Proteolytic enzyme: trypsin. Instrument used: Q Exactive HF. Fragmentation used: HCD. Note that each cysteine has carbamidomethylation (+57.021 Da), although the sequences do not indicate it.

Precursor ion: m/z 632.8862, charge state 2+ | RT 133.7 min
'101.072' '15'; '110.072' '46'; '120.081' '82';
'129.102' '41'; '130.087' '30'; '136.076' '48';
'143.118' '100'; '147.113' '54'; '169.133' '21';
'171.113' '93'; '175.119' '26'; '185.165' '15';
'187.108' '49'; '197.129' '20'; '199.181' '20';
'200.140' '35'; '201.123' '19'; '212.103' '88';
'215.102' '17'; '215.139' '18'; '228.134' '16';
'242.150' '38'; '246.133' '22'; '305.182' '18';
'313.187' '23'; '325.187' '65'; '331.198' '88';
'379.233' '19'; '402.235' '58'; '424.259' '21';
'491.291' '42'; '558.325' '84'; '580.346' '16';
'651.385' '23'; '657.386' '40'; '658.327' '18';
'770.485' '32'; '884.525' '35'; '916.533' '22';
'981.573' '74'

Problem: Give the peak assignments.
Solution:
147.113  y1+
331.198  y3+
402.235  y4+
558.325  y6+
770.485  y8+
884.525  y9+
981.573  y10+
491.291  y10++
171.113  b2+
129.102  y1-H2O+
130.087  y1-NH3+
313.187  y3-H2O+
143.118  a2+
200.140  internal NL-CO
212.103  internal PN
228.134  internal NL
325.187  internal IPN
424.259  internal PNLV
580.346  internal PNLVGV

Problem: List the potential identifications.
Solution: GLIPNLVGVAPSK
Probability correct: 0.99

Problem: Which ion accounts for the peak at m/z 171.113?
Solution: The signal at m/z 171.113 corresponds to b2+, namely the first 2 residues (GL), charge 1+.